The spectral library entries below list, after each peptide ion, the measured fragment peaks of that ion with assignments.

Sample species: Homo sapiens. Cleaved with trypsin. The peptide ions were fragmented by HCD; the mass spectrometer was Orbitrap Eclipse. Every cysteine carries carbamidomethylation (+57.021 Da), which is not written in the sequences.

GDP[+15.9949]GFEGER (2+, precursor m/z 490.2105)
68.050(3)
68.220(7)
68.222(5)
70.066(6) immonium P
72.082(2)
74.061(1)
84.045(2) immonium E-H2O
84.082(2)
86.061(49)
86.097(7)
88.040(1) immonium D
101.072(5)
102.056(2) immonium E
110.072(2)
112.088(2) immonium R-NH3
113.071(1)
115.087(1)
116.072(1)
120.081(7) immonium F
127.051(17)
129.103(3)
136.076(2)
143.082(11) P[+15.9949]G-CO internal
145.061(8) a2
147.113(1)
158.093(2) y1-NH3
171.077(21) P[+15.9949]G internal
173.056(10) b2
175.120(15) y1
177.103(1) GF-CO internal
187.072(1) EG internal
205.098(1) GF internal
244.166(1)
271.109(1)
277.118(1) FE internal
290.150(1)
293.652(1)
318.146(4) P[+15.9949]GF internal
325.114(1) b4-H2O
326.147(1)
361.184(15) y3
395.181(3) y7-H2O^2
404.186(100) y7^2
419.195(1)
447.188(3) P[+15.9949]GFE internal
472.217(2) y4-H2O
473.216(8)
501.205(3)
503.240(2)
567.236(1)
587.290(3)
637.295(16) y5
676.306(1) y6-H2O
694.317(29) y6
763.429(1)
807.364(19) y7
Est. probability: 90%